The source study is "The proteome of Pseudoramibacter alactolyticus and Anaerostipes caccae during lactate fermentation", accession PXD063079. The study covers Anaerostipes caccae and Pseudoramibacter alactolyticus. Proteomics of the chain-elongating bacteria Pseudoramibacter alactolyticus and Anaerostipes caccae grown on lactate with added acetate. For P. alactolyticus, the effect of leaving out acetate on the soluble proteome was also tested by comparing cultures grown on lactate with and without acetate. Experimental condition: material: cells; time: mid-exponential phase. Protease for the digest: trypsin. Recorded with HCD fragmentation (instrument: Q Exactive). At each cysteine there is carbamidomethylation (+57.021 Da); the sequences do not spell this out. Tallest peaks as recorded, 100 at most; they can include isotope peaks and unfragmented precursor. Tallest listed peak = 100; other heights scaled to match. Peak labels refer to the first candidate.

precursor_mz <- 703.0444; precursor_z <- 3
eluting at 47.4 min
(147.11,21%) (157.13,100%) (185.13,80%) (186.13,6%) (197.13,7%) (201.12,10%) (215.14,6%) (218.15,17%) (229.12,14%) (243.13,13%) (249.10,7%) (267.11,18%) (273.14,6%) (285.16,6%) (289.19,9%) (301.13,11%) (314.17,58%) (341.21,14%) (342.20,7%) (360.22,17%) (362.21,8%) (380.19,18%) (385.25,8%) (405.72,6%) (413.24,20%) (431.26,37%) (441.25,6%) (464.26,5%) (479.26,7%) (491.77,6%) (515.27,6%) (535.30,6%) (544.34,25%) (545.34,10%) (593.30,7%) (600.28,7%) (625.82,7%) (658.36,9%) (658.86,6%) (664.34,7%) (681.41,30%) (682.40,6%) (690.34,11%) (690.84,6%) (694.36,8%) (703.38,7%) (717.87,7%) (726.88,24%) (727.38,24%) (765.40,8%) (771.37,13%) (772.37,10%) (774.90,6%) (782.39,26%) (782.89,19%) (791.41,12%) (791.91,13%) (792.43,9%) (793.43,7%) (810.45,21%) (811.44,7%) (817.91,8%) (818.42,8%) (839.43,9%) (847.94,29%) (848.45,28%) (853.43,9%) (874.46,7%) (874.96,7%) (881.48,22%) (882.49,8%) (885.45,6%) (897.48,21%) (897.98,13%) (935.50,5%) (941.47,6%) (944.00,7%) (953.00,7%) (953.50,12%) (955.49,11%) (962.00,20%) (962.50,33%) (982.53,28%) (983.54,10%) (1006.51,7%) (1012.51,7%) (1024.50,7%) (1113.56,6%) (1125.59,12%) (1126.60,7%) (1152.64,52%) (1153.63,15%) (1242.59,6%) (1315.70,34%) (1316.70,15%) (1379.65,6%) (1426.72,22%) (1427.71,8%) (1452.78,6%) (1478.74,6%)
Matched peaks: 147.11 y1 | 157.13 a2 | 185.13 b2 | 186.13 b2 iso1 | 197.13 internal LT-H2O | 201.12 y2-NH3 | 215.14 internal LT | 218.15 y2 | 229.12 internal EV | 243.13 internal LE | 249.10 internal EH-H2O | 267.11 internal EH | 273.14 internal HY-CO | 285.16 internal AAAA | 289.19 y3 | 301.13 internal HY | 314.17 b3 | 341.21 y7^2 | 342.20 internal LEV | 360.22 y4 | 380.19 internal LEH | 385.25 a4 | 405.72 y8^2 | 413.24 b4 | 431.26 y5 | 441.25 y9^2 | 479.26 internal VLEH | 491.77 y10^2 | 544.34 y6 | 545.34 y6 iso1 | 658.36 y13^2 | 658.86 y13^2 iso1 | 681.41 y7 | 717.87 y14-H2O^2 | 726.88 y14^2 | 727.38 y14^2 iso1 | 782.39 b14^2 | 791.41 y15^2 | 791.91 y15^2 iso1 | 792.43 b7 | 810.45 y8 | 839.43 y16-NH3^2 | 847.94 y16^2 | 848.45 y16^2 iso1 | 874.46 b16^2 | 874.96 b16^2 iso1 | 881.48 y9 | 882.49 y9 iso1 | 897.48 y17^2 | 897.98 y17^2 iso1 | 953.00 y18-H2O^2 | 953.50 y18-NH3^2 | 955.49 b8 | 962.00 y18^2 | 962.50 y18^2 iso1 | 982.53 y10 | 983.54 y10 iso1 | 1012.51 b9 | 1125.59 b10 | 1126.60 b10 iso1 | 1152.64 y12 | 1153.63 y12 iso1 | 1315.70 y13 | 1316.70 y13 iso1 | 1426.72 b13 | 1452.78 y14
Rank 1: ALEVLEHYGLTAEHIAAAAK
Confidence in the match: 0.99
Precursor error: +0.2 ppm
Matched intensity: 82%
Bond coverage: 18 of 19
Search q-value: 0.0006
Source protein: Transketolase, pyridine binding domain protein (HMP0721_1322, E6MH37)
Protein's organism: Pseudoramibacter alactolyticus